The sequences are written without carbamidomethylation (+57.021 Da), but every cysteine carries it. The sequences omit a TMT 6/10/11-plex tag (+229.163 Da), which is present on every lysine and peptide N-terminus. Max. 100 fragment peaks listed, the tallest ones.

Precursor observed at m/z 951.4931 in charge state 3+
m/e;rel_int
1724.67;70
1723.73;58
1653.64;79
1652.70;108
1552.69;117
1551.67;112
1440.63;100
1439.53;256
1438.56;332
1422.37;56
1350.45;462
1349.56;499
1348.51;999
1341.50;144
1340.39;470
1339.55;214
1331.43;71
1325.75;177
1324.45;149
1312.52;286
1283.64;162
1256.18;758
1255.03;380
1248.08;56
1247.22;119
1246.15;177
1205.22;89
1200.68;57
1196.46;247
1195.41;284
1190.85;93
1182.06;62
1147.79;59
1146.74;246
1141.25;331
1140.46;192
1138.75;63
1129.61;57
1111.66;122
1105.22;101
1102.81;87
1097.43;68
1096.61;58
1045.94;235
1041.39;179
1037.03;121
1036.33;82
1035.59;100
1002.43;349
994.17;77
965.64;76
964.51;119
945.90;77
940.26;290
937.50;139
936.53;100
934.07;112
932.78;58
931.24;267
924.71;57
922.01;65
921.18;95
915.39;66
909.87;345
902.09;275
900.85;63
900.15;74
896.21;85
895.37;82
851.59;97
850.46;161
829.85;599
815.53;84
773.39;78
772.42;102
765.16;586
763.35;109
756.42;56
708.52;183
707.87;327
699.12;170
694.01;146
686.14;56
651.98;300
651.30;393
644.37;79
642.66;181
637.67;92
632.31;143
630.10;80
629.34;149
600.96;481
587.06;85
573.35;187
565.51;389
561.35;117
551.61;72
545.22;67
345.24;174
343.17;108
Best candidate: LTEAQKATINECANSMASEGLR, almost certain
Elemental formula: C112[13C]8H204N32[15N]2O41S2 | Calculated monoisotopic mass: 2851.4574 Da | Protein match: Calcium-transporting ATPase 1 (PMR1, P13586) | Residues: 525-546 | Species: Saccharomyces cerevisiae | Measured neutral mass: 2851.457 Da | Order taken from the database: S18-E19, G20-L21
Fragment ions: 345.24 [y3]; 561.35 [y5]; 632.31 [y6]; 763.35 [y7]; 850.46 [y8]; 964.51 [y9]; 1035.59 [y10]; 1195.41 [y11]; 1324.45 [y12]; 1438.56 [y13]; 1551.67 [y14]; 1652.70 [y15]; 1723.73 [y16]; 1041.39 [y17(2+)]; 1105.22 [y18(2+)]; 1140.46 [y19(2+)]; 1205.22 [y20(2+)]; 343.17 [b1]; 573.35 [b3]; 644.37 [b4]; 772.42 [b5]; 1129.61 [b6]; 565.51 [b6(2+)]; 1200.68 [b7]; 600.96 [b7(2+)]; 651.30 [b8(2+)]; 707.87 [b9(2+)]; 765.16 [b10(2+)]; 829.85 [b11(2+)]; 909.87 [b12(2+)]; 1002.43 [b14(2+)]; 1045.94 [b15(2+)]; 1146.74 [b17(2+)]; 1255.03 [b19(2+)]; 1339.55 [b21(2+)]; 545.22 [a3]; 851.59 [y8 iso1]; 965.64 [y9 iso1]; 1196.46 [y11 iso1]; 1439.53 [y13 iso1]; 1552.69 [y14 iso1]; 1653.64 [y15 iso1]; 1724.67 [y16 iso1]

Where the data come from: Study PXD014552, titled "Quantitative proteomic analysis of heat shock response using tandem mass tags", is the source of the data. Sample origin: Saccharomyces cerevisiae. Yeast proteome changes during the heat shock response were quantified with TMT 2-plex labelling to assess the precision of peptide-level quantitation using multinotch MS3. Each labelled mix combines two conditions, was fractionated by basic-pH reversed-phase chromatography, and was analysed as a series of fractions; three such experiments were run. The sample: run type: fraction series; method: TMT 2-plex, multinotch SPS-MS3, Orbitrap Fusion; fraction: super-fraction 6. Low-resolution MS/MS; allow 0.5 m/z on fragment masses.